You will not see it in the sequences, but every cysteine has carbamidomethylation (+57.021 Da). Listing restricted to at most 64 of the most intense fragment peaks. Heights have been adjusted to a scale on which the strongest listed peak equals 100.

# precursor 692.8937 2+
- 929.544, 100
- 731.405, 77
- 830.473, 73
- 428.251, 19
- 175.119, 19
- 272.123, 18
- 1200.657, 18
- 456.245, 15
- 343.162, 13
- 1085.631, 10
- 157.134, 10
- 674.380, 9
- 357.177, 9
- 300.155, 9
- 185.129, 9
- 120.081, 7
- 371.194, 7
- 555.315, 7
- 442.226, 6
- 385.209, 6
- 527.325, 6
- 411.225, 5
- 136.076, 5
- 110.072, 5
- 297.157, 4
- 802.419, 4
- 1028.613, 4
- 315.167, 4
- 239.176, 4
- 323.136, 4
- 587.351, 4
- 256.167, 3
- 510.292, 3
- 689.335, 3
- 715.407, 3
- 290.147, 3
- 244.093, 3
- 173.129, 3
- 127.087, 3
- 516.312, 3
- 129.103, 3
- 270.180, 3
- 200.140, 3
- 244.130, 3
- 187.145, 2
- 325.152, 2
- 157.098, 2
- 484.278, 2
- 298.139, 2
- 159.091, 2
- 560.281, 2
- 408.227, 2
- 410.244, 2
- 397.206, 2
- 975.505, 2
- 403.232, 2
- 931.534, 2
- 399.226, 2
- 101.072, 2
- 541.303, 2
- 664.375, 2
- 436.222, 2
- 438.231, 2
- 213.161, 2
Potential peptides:
  LADGVVVGSALIDR - very high
Modifications: none
Molecular formula: C60H105N17O20
Monoisotopic mass: 1383.7722 Da
Precursor error: +0.5 ppm
Explained intensity: 80%
Source protein: Tryptophan synthase alpha chain (trpA, P07344)
Organism: Pseudomonas aeruginosa
Measured neutral mass: 1383.773 Da
Residues whose order the peaks leave open: L1-A2
Peaks accounted for:
175.119: y1+
290.147: y2+
403.232: y3+
516.312: y4+
587.351: y5+
674.380: y6+
731.405: y7+
830.473: y8+
929.544: y9+
1028.613: y10+
1085.631: y11+
1200.657: y12+
185.129: b2+
300.155: b3+
357.177: b4+
456.245: b5+
555.315: b6+
438.231: b5-H2O+
157.134: a2+
428.251: a5+
129.103: int(GV-CO)
157.098: int(GV)
244.093: int(ADG)
244.130: int(VGS)
256.167: int(GVV)
272.123: int(DGV)
315.167: int(VGSA)
343.162: int(ADGV)
371.194: int(DGVV)

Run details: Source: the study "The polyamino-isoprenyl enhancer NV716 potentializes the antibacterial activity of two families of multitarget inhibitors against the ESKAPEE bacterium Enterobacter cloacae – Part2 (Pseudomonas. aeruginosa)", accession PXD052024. Sample origin: Pseudomonas aeruginosa BWHPSA046. Lysate (1 mg/mL) incubated with CyC32yne 200 µM or DMSO overnight; click reaction with desthiobiotin-PEG3-azide; acetone precipitation; streptavidin enrichment; in-gel trypsin digestion; nanoLC-MS/MS on Q Exactive Plus (HCD). Sample conditions: strain: PAO1; material: total cell lysate; extract: streptavidin enrichment of desthiobiotin-clicked proteins. Enzyme: trypsin. Mass spectrometer used: Q Exactive Plus. Charge deconvolution was applied to those fragments whose charge was readable.